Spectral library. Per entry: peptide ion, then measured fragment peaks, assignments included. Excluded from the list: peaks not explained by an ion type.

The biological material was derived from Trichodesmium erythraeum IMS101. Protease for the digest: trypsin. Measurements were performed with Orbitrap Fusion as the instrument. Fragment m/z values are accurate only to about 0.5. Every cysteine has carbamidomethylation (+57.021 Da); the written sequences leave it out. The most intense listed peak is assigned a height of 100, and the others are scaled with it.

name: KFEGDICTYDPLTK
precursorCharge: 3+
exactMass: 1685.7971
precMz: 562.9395
mzs: [136.02,147.01,248.12,434.15,458.18,462.13,555.23,573.21,577.21,578.07,642.22,673.27,690.34,736.33,837.30]
intensities: [99,17,18,68,100,17,18,19,52,15,25,16,24,27,30]
label: ["Imm-Y","y1","y2","a4","y4","b4","y5-H2O","y5","b5","b5 M+1","y11 2+","b6-NH3","b6","y6","y7"]
Confidence in the match: 0.99

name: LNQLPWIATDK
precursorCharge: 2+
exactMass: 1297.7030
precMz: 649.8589
mzs: [228.07,262.06,339.11,356.16,357.11,434.12,469.20,529.17,547.17,752.31,830.33,831.32,943.52,944.40]
intensities: [27,13,30,38,11,24,14,12,23,12,100,42,17,9]
label: ["b2","y2","b3-NH3","b3","b3 M+1","y4","b4","y5-H2O","y5","b6","y7","y7 M+1","y8","y8 M+1"]
Confidence in the match: 0.99

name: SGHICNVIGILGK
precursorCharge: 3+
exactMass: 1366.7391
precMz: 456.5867
mzs: [147.04,186.03,204.04,282.04,317.14,395.11,487.21,488.23,527.15,555.13,600.28,669.20,699.37,768.25,769.25]
intensities: [36,18,64,73,100,24,87,14,19,36,44,59,30,41,15]
label: ["y1","y2-H2O","y2","b3","y3","b4","y5","y5 M+1","a5","b5","y6","b6","y7","b7","b7 M+1"]
Confidence in the match: 0.99

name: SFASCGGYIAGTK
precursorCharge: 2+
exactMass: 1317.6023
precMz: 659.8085
mzs: [135.99,206.99,235.03,305.16,306.09,376.08,489.28,525.22,709.23,766.35,926.31,1013.44,1084.37,1085.41]
intensities: [42,100,63,26,15,30,17,17,21,42,18,45,23,15]
label: ["Imm-Y","a2","b2","y3","b3","y4","y5","a5","y7","y8","y9","y10","y11","y11 M+1"]
Confidence in the match: 0.99

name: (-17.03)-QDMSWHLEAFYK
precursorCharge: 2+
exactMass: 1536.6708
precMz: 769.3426
mzs: [136.02,147.01,159.04,199.11,310.15,445.11,454.16,457.14,528.13,614.10,639.23,657.22,881.30,907.35,908.38,1010.32,1011.32,1081.37,1082.32,1228.36]
intensities: [81,55,57,14,54,35,41,20,26,17,16,16,61,60,21,100,34,84,39,20]
label: ["Imm-Y","y1","Imm-W","a2","y2","b4","y7 2+","y3","y4","b5-NH3","y5-H2O","y5","b7","y7","y7 M+1","b8","b8 M+1","b9","b9 M+1","b10"]
Confidence in the match: 0.99